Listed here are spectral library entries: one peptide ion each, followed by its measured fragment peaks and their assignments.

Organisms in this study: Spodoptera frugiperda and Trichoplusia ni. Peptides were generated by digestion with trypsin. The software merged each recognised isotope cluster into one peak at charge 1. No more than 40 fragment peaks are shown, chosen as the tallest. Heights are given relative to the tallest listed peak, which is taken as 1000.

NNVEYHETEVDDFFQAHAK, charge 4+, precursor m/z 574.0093
120.081 <647> [Imm-F],
129.102 <52> [y1-H2O],
147.113 <86> [y1],
178.210 <61>,
184.072 <45>,
186.124 <88>,
201.122 <160> [y2-NH3],
204.134 <132>,
209.103 <44> [internal-AH],
212.067 <100> [b2-NH3],
213.087 <48>,
218.149 <44> [y2],
224.102 <51>,
229.093 <140> [b2],
229.119 <72> [internal-VE],
230.129 <75>,
252.097 <42>,
266.111 <78>,
317.220 <108>,
351.192 <43> [y6++],
355.209 <155> [y3],
426.246 <222> [y4],
517.338 <106>,
537.281 <98> [y5-NH3],
554.307 <288> [y5],
699.317 <49>,
701.374 <464> [y6],
717.323 <51>,
812.397 <42>,
820.394 <120>,
830.407 <78>,
848.443 <113> [y7],
861.491 <89>,
870.360 <48> [b14++],
888.366 <46>,
963.458 <49> [y8],
1078.498 <89> [y9],
1079.486 <50>,
1118.434 <49>,
1146.621 <1000>
How sure: 99%